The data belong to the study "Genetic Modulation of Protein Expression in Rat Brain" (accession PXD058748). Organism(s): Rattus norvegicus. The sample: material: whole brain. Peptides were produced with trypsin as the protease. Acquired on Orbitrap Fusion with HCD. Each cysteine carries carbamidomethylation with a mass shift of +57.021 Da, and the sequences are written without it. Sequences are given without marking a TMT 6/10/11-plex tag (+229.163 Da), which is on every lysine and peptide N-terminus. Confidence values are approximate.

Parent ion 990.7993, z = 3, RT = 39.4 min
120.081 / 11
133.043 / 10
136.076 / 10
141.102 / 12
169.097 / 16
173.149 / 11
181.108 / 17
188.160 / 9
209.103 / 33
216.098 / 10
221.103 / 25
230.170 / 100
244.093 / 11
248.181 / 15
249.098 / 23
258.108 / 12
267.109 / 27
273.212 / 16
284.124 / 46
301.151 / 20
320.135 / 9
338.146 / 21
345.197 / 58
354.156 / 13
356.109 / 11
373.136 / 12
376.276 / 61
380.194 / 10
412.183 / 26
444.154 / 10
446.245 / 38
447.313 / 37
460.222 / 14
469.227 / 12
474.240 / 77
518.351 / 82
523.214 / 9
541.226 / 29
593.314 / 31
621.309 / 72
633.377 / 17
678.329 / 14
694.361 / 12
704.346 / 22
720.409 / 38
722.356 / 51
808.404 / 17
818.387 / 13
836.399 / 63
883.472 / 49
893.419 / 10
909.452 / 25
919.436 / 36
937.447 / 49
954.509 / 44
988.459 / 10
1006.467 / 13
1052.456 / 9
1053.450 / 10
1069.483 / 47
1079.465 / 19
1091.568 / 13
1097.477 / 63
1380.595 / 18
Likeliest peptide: DEFTNTCPADQEIEHAYSDAAK
Probability correct: 99%
Mods: only the fixed ones
Chemical formula: C121[13C]8H194N30[15N]2O46S
Calculated monoisotopic mass: 2969.3755 Da
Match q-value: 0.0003
Protein: Chloride intracellular channel protein 6 (Clic6, Q811Q2)
Location: 588-609
Precursor neutral mass: 2969.376 Da
Fragment ions: 376.276 is y1+, 447.313 is y2+, 518.351 is y3+, 633.377 is y4+, 720.409 is y5+, 883.472 is y6+, 954.509 is y7+, 1091.568 is y8+, 345.197 is b1+, 474.240 is b2+, 621.309 is b3+, 722.356 is b4+, 836.399 is b5+, 937.447 is b6+, 1097.477 is b7+, 1380.595 is b10+, 704.346 is b4-H2O+, 818.387 is b5-H2O+, 919.436 is b6-H2O+, 1079.465 is b7-H2O+, 446.245 is a2+, 593.314 is a3+, 694.361 is a4+, 808.404 is a5+, 909.452 is a6+, 1069.483 is a7+, 141.102 is internal PA-CO, 169.097 is internal PA, 181.108 is internal HA-CO, 209.103 is internal HA, 216.098 is internal TN, 244.093 is internal DQ, 249.098 is internal EH-H2O, 258.108 is internal QE, 267.109 is internal EH, 284.124 is internal PAD, 320.135 is internal EHA-H2O, 338.146 is internal EHA, 373.136 is internal DQE, 380.194 is internal IEH, 412.183 is internal PADQ, 444.154 is internal CPAD, 541.226 is internal PADQE, 120.081 is immonium F, 133.043 is immonium C(cam), 136.076 is immonium Y, 230.170 is tag ion